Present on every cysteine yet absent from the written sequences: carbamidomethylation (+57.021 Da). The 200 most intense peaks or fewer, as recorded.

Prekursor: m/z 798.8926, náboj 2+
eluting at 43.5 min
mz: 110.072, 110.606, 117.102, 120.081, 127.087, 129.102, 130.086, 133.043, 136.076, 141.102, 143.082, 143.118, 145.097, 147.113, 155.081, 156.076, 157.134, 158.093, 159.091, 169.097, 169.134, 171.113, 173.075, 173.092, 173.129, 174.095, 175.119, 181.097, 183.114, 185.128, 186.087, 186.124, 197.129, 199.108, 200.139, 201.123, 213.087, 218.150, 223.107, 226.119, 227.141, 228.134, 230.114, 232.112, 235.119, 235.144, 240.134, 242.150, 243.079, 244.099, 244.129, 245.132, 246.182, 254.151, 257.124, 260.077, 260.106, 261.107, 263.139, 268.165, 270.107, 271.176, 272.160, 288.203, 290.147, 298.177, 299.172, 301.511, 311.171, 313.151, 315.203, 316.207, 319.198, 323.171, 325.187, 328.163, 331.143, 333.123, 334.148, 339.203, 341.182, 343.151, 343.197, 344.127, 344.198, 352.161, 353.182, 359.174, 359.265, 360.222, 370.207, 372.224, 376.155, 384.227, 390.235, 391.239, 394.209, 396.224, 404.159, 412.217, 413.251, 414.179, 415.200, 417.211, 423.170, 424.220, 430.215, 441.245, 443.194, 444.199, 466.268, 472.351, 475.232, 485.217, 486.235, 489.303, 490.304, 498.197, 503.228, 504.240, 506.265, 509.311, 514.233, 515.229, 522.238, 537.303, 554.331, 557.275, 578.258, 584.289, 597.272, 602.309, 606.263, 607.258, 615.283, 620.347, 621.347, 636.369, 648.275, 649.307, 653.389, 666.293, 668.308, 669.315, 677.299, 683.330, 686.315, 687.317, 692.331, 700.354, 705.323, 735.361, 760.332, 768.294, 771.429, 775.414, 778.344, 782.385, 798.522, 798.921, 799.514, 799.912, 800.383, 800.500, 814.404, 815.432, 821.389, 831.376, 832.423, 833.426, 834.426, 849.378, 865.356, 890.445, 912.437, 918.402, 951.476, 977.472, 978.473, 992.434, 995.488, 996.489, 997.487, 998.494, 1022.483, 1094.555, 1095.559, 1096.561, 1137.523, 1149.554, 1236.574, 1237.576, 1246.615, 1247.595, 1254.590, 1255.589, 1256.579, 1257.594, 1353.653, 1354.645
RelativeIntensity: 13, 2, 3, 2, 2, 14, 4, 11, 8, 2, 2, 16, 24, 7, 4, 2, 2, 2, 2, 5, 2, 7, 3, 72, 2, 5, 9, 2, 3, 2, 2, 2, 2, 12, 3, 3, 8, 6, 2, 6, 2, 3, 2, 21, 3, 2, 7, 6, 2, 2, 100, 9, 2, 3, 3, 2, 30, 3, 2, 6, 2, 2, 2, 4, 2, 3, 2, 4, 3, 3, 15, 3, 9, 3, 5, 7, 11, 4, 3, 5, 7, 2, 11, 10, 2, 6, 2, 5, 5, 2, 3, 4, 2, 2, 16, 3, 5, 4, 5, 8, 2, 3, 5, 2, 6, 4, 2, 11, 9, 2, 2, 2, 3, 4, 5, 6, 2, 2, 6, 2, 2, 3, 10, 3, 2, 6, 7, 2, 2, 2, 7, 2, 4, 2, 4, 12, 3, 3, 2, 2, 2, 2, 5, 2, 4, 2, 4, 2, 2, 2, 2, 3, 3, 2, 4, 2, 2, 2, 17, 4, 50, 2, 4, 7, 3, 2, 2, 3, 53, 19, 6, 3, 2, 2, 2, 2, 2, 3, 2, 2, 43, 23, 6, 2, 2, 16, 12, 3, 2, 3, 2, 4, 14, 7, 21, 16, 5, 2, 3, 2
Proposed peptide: TAAVCVYPDMVATAK
Confidence: 99%
Other possibilities: n/a
Calculated monoisotopic mass: 1595.7688 Da
Precursor error: +1.2 ppm
Intensity explained: 61%
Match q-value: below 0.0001
Protein's organism: Streptomyces peucetius
Order taken from the database: T1-A2, P8-D9
Fragment matches:
147.113	y1
218.150	y2
319.198	y3
390.235	y4
489.303	y5
620.347	y6
832.423	y8
995.488	y9
1094.555	y10
1254.590	y11
1353.653	y12
173.092	b2
244.129	b3
343.197	b4
503.228	b5
129.102	y1-H2O
130.086	y1-NH3
200.139	y2-H2O
201.123	y2-NH3
372.224	y4-H2O
977.472	y9-H2O
1236.574	y11-H2O
155.081	b2-H2O
226.119	b3-H2O
325.187	b4-H2O
485.217	b5-H2O
584.289	b6-H2O
145.097	a2
315.203	a4
475.232	a5
143.082	int AA
143.118	int AV-CO
171.113	int AV
213.087	int PD
232.112	int VC-CO
235.144	int VY-CO
242.150	int AAV
254.151	int VAT-H2O
260.106	int VC
263.139	int VY
272.160	int VAT
331.143	int AVC
344.127	int PDM
359.174	int VCV
423.170	int CVY
430.215	int AVCV
443.194	int PDMV
514.233	int PDMVA
522.238	int VCVY
615.283	int PDMVAT
133.043	immonium C(cam)
136.076	immonium Y
174.095	b2 iso1
245.132	b3 iso1
261.107	int VC iso1
316.207	a4 iso1
344.198	b4 iso1
391.239	y4 iso1
444.199	int PDMV iso1
490.304	y5 iso1
621.347	y6 iso1
833.426	y8 iso1
834.426	y8 iso2
978.473	y9-H2O iso1
996.489	y9 iso1
997.487	y9 iso2
998.494	y9 iso3
1095.559	y10 iso1
1096.561	y10 iso2
1255.589	y11 iso1
1354.645	y12 iso1

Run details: This one is from Streptomyces peucetius subsp. caesius. Digestion of the proteins employed trypsin. Fragment spectra were generated by HCD and measured on Q Exactive HF.